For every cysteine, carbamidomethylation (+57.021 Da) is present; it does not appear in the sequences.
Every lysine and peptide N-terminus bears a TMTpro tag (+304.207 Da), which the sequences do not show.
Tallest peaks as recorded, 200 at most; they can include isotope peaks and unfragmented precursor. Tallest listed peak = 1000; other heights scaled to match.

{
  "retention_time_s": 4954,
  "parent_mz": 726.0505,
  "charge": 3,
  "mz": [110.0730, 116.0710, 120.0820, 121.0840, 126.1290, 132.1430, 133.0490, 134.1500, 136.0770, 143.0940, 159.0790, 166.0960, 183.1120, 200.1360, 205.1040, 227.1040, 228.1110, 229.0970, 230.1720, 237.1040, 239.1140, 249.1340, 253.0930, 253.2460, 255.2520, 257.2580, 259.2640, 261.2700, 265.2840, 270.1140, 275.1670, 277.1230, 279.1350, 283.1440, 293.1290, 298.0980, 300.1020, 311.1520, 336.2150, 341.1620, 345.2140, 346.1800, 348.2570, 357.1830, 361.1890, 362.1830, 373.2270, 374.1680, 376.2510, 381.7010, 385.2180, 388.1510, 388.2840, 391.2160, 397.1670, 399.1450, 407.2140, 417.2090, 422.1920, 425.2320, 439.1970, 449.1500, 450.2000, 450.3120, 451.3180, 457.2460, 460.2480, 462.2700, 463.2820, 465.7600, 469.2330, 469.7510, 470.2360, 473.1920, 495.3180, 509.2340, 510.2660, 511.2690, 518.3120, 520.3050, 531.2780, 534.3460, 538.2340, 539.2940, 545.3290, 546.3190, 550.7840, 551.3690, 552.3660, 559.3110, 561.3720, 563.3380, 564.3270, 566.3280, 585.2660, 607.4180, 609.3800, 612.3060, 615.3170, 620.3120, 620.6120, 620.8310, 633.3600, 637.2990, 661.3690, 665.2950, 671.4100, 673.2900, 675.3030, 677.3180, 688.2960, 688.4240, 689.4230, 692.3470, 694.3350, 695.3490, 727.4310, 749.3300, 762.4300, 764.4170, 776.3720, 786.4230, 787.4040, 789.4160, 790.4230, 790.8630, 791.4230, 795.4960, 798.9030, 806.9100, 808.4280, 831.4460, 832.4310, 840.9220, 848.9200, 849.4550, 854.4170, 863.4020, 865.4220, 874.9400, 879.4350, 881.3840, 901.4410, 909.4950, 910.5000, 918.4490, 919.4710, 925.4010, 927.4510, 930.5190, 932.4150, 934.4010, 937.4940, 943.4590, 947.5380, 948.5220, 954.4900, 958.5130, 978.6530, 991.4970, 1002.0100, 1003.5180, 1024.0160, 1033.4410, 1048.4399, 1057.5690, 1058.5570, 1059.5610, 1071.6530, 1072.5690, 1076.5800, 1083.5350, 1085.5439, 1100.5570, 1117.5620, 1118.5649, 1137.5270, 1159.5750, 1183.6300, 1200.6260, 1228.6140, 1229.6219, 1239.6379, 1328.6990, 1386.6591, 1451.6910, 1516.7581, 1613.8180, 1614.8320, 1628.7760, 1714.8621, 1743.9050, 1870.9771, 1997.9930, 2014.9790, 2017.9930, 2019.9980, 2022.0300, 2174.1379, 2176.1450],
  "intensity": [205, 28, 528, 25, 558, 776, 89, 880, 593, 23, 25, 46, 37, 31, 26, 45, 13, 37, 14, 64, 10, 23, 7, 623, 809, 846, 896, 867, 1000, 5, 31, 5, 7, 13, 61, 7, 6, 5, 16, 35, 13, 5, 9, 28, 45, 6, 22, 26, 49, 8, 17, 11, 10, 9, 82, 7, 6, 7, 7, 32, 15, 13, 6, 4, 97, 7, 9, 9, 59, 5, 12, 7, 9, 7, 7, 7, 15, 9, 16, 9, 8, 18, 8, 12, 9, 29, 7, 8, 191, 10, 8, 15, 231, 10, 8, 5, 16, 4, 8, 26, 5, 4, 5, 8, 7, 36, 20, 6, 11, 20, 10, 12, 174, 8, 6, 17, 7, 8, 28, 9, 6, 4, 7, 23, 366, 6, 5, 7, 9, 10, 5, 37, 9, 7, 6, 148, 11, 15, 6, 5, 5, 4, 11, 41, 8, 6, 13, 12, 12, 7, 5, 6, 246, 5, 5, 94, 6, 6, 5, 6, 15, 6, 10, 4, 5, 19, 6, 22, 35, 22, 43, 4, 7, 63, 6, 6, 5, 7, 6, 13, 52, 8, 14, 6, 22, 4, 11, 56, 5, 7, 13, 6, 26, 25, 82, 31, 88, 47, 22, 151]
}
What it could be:
- ASTPEFYQVCHTK [secure, 99%]
Modifications: only the fixed ones
Theoretical neutral mass: 2175.1280 Da
Error: +0.8 ppm
From protein: Actin-related protein 3 (Actr3, G3GZE6)
Species: Cricetulus griseus
Stretches of unproven order: P4-E5
Marked peaks: 451.3180 [y1 +K], 552.3660 [y2 +T], 689.4230 [y3 +H], 345.2140 [y3^2+], 849.4550 [y4 +C], 425.2320 [y4^2+], 948.5220 [y5 +V], 1076.5800 [y6 +Q], 1239.6379 [y7 +Y], 806.9100 [y10^2+ +PEF], 376.2510 [b1 +A], 463.2820 [b2 +S], 564.3270 [b3 +T], 790.4230 [b5 +PE], 937.4940 [b6 +F], 1100.5570 [b7 +Y], 1228.6140 [b8 +Q], 863.4020 [b12^2+], 671.4100 [y3-H2O], 336.2150 [y3-H2O^2+], 831.4460 [y4-H2O], 832.4310 [y4-NH3], 930.5190 [y5-H2O], 465.7600 [y5-H2O^2+], 1058.5570 [y6-H2O], 1059.5610 [y6-NH3], 848.9200 [y11-NH3^2+], 546.3190 [b3-H2O], 919.4710 [b6-H2O], 854.4170 [b12-H2O^2+], 348.2570 [a1], 762.4300 [a5], 909.4950 [a6], 374.1680 [internal-PEF], 397.1670 [internal-VCH], 399.1450 [internal-CHT], 439.1970 [internal-FYQ], 665.2950 [internal-PEFYQ], 110.0730 [imm(H)], 120.0820 [imm(F)], 136.0770 [imm(Y)], 126.1290 [reporter], 132.1430 [reporter], 134.1500 [reporter], 121.0840 [imm(F) 13C], 791.4230 [b5 13C], 910.5000 [a6 13C], 1229.6219 [b8 13C]

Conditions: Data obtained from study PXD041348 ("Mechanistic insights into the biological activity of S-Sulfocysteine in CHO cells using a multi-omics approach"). Sample species: Cricetulus griseus. Recorded for this sample: run type: fraction series; strain: CHO-K1 GS; material: cells; extract: tryptic peptides, high pH reversed-phase fraction; fraction: fraction 3. Cleavage enzyme: trypsin. Spectra were acquired on timsTOF Pro.